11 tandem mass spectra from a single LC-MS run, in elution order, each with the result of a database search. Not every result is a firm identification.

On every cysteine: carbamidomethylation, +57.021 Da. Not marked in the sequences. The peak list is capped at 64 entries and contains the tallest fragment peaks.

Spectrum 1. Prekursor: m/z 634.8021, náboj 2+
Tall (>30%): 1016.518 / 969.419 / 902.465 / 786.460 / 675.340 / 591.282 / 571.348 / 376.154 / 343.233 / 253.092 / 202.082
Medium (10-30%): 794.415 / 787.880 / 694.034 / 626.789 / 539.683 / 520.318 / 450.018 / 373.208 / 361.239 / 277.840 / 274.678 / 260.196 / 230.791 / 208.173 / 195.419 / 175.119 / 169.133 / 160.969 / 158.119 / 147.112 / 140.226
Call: DHNNLGSNELR
Assignment confidence: good
Molecular formula: C50H81N19O20
Bonds covered: 4 of 10
Organism: Bdellovibrio bacteriovorus
What each peak is:
175.119	y1
253.092	b2
675.340	y6
902.465	y8
1016.518	y9

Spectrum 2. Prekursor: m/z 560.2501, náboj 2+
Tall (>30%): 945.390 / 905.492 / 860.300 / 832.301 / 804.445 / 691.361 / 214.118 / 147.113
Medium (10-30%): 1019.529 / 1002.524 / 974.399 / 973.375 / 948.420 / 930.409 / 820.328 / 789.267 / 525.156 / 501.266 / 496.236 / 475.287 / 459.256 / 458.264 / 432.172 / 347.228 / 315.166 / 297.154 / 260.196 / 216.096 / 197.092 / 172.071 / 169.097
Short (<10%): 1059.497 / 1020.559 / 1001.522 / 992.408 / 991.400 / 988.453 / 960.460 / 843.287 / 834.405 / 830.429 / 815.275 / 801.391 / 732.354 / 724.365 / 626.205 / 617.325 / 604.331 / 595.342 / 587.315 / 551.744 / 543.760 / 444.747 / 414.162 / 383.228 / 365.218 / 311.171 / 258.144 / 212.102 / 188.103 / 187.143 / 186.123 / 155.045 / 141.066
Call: not identified
Some peaks fit a peptide that may have been co-isolated: VNTLSEQSIK, charge 2, m/z 559.81; its peaks: y1 147.113, b2 214.118, y2 260.196, b3 315.166, y3 347.228, y4 475.287, y5 604.331, y6 691.361, y7 804.445, y8 905.492

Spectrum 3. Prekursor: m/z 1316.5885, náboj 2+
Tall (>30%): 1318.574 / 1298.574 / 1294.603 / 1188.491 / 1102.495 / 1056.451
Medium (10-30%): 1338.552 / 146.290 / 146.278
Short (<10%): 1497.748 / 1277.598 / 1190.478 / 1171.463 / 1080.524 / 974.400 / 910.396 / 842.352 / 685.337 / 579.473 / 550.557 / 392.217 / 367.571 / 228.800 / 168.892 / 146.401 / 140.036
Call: not identified

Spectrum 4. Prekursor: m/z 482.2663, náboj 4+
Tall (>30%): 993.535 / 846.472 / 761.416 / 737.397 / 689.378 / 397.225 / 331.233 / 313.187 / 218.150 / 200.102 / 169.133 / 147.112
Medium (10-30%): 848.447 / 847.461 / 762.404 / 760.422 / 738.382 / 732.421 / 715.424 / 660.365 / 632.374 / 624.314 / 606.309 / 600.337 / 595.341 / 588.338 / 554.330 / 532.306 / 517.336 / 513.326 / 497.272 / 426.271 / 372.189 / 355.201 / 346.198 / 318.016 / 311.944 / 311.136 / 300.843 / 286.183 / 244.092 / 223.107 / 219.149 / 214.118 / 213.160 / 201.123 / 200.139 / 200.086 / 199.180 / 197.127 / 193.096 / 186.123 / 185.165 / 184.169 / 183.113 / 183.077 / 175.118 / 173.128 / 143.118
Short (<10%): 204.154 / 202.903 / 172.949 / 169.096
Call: no peptide assigned

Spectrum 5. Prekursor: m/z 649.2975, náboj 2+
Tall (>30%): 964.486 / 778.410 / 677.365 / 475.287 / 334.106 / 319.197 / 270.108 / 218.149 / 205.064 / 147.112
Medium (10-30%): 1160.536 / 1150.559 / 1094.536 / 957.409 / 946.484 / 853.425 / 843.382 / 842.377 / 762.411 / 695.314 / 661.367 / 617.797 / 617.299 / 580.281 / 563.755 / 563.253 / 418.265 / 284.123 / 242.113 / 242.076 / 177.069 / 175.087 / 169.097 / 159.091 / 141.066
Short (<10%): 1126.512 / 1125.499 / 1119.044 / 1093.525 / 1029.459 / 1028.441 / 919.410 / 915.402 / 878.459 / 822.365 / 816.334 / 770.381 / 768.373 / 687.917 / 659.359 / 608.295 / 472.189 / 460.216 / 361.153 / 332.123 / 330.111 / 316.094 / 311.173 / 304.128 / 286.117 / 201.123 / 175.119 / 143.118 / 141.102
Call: unknown

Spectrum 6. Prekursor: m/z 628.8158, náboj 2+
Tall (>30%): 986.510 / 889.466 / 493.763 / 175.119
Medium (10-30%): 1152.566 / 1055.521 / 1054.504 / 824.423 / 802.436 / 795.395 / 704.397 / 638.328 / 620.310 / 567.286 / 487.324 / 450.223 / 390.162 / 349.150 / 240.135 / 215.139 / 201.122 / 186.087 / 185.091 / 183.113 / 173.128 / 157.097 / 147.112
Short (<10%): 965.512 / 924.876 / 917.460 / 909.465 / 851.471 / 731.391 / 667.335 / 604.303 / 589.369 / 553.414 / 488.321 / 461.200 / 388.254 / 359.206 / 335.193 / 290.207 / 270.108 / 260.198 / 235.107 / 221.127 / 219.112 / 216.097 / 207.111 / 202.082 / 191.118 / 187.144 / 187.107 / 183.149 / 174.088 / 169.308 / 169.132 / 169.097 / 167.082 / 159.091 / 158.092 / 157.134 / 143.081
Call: unassigned
Some peaks fit a peptide that may have been co-isolated: GVIPSADEVAGLK, charge 2, m/z 628.35; its peaks: y1 147.112, b2 157.097, y2 260.198, y4 388.254, y5 487.324, y7 731.391, y8 802.436, y9 889.466, y10 986.510

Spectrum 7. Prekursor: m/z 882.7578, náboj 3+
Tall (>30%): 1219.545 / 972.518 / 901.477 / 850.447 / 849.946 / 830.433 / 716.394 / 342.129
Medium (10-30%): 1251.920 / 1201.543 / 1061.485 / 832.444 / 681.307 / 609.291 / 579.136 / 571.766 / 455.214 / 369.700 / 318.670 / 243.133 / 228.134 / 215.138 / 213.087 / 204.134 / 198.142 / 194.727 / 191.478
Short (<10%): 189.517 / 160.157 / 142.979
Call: unidentified

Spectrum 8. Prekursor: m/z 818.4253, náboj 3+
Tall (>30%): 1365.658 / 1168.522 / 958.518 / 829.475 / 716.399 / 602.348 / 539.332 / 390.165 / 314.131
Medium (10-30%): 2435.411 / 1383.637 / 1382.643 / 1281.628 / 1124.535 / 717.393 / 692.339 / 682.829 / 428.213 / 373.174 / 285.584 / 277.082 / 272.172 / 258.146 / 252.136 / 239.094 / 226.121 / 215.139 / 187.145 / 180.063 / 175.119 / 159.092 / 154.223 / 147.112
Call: YGFTTRPDTEITIEINPATVSK
Assignment confidence: good
Molecular formula: C109H173N27O37
Bonds covered: 7 of 21
Organism: Bdellovibrio bacteriovorus
What each peak is:
147.112	y1
187.145	int(IT-CO)
215.139	int(IT)
602.348	y6
682.829	b12-H2O++
716.399	y7
829.475	y8
958.518	y9
1168.522	b10
1382.643	b12
1383.637	b12 isotope

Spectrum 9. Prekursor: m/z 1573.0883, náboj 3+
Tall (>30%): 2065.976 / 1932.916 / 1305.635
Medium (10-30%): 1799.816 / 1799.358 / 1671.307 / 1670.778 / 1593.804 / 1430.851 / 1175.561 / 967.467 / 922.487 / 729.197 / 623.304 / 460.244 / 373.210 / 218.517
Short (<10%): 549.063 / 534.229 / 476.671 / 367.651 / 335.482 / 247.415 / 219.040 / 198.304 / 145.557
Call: no reliable match

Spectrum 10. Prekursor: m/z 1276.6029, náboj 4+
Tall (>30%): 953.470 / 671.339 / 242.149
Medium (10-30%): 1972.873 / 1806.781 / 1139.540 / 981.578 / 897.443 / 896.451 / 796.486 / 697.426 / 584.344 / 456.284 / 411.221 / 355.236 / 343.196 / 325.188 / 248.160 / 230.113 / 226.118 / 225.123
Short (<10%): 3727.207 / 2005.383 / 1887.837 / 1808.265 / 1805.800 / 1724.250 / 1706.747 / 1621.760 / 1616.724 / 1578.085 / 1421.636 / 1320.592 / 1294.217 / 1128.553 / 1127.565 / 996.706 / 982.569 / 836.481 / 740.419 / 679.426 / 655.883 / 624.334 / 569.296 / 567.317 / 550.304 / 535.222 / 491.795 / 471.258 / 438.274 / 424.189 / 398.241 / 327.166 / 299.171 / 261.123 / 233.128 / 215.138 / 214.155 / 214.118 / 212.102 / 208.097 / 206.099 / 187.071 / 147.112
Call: not identified

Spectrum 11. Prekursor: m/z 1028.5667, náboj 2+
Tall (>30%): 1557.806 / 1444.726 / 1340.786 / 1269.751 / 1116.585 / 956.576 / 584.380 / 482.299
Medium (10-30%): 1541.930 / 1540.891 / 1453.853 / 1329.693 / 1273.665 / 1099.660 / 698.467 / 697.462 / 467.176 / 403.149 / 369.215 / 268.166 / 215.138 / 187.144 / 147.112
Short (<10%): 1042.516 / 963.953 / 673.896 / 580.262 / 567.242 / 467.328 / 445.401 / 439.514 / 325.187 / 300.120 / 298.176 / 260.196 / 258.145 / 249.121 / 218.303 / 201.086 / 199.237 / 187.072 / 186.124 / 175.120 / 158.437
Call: DADTLSLAGIELAIRDLAAK
Assignment confidence: good
Molecular formula: C89H154N24O31
Bonds covered: 8 of 19
Organism: Bdellovibrio bacteriovorus
What each peak is:
147.112	y1
187.072	b2
403.149	b4
1099.660	y10
1269.751	y12
1340.786	y13
1453.853	y14
1540.891	y15

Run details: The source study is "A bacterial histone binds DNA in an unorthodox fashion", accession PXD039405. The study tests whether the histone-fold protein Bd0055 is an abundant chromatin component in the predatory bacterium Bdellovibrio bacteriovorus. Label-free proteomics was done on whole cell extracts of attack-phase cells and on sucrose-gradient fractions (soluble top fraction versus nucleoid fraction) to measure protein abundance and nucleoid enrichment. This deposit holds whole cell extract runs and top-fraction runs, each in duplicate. Sample details: organism: Bdellovibrio bacteriovorus; material: cells; extract: whole cell extract; method: Q Exactive, HCD, 120 min gradient. Cleaved with trypsin. Precursor fragmentation: HCD.